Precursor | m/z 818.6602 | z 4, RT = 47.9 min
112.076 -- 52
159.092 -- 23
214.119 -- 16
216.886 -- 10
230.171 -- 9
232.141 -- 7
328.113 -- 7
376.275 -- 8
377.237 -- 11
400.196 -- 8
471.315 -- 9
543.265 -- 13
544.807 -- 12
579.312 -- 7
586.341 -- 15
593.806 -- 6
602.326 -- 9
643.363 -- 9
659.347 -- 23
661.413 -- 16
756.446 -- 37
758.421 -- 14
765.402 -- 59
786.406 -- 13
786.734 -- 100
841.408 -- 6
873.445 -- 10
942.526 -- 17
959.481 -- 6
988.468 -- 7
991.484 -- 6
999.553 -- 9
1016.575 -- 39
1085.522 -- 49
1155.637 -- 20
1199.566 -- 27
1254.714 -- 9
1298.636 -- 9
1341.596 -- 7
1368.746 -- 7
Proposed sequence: (tmt)-YDFWDQQEPVTVAPEVDTSSSPTSK(tmt)
Confidence: uncertain, 60%
Also possible: anything else (uncertain, 40%)
Ions assigned: 159.092 imm W, 230.171 cleaved tag, 376.275 y1, 661.413 y4, 841.408 b4, 1341.596 b8

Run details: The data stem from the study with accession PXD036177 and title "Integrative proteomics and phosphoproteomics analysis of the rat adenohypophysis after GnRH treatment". Taxon: Rattus norvegicus. Digested with trypsin. The instrument in this experiment was Q Exactive HF; ions were fragmented by HCD.